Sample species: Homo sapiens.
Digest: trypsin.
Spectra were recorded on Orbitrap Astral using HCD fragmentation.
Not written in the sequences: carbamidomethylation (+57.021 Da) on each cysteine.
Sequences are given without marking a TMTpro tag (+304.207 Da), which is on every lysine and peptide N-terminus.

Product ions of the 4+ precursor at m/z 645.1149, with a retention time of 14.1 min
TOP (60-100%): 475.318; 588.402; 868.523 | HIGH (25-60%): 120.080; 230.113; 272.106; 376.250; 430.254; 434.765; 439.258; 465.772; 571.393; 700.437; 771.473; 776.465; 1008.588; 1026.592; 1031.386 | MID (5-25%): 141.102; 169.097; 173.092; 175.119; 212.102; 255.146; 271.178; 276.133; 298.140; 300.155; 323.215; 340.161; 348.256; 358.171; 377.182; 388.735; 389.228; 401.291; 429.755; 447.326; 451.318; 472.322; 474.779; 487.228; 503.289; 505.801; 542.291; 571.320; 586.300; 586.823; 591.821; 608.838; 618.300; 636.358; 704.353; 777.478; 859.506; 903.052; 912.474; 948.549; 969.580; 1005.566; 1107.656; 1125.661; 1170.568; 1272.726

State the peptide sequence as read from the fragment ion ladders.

Precursor neutral mass is 2576.430 Da (m/z 645.1149, charge state 4+).

Take water plus a proton (19.018) as the start and read the y series from the C-terminus:
y1 175.119: +156.101 = R
y3 401.291: +226.172 = possibly L/I + L/I
y4 472.322: +71.031 = A
y5 571.393: +99.071 = V
y6 700.437: +129.044 = E
y7 771.473: +71.036 = A
y8 868.523: +97.050 = P
y9 969.580: +101.057 = T
y10 1026.592: +57.012 = G
y11 1125.661: +99.069 = V
y12 1272.726: +147.065 = F
Going from the last y ion to the whole peptide (MH+): 1304.71 = a gap, left open

b ladder from the N-terminus, baseline proton = 1.007:
b1 376.250: +375.243 = A with the terminal +304.21
b2 475.318: +99.068 = V
b3 588.402: +113.084 = L/I
b5 776.465: +188.063 = maybe G + M, or S + T; order not shown
b7 948.549: +172.084 = maybe A + T; order not shown
b8 1005.566: +57.017 = G

b 1005.566 plus y 1272.726 differs from the neutral mass plus two protons by 300.15 = a gap, left open

Together the steps give AVL[188.063 Da][172.084 Da]G[300.15 Da]FVGTPAEVA[226.172 Da]R, with each open stretch written as its mass. Each L may be isoleucine.

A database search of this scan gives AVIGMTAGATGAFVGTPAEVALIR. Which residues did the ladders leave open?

188.063: GM, 188.062 by calculation
172.084: TA, 172.085 by calculation
300.15: ATGA, 300.143 by calculation
226.172: LI, 226.168 by calculation
Total: 2576.432 Da calculated, 2576.430 Da from the precursor.

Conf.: 0.99
Explained peaks: y8 868.523, b3 588.402, b2 475.318, imm F 120.080, y10 1026.592, b5 776.465, y7 771.473, y6 700.437, y10-H2O 1008.588, y5 571.393, internal TAG 230.113, y8²⁺ 434.765, b1 376.250, internal PAE 298.140, y4 472.322, y11 1125.661, y1 175.119, internal GAF 276.133, internal TA 173.092, y3 401.291, internal PA-CO 141.102, b6-H2O 859.506, internal TGAF 377.182, y12 1272.726, b7 948.549, y11-H2O 1107.656, internal PA 169.097, a2 447.326, internal AEV 300.155, internal TAG-H2O 212.102, y9 969.580, a1 348.256, b8 1005.566, y2-NH3 271.178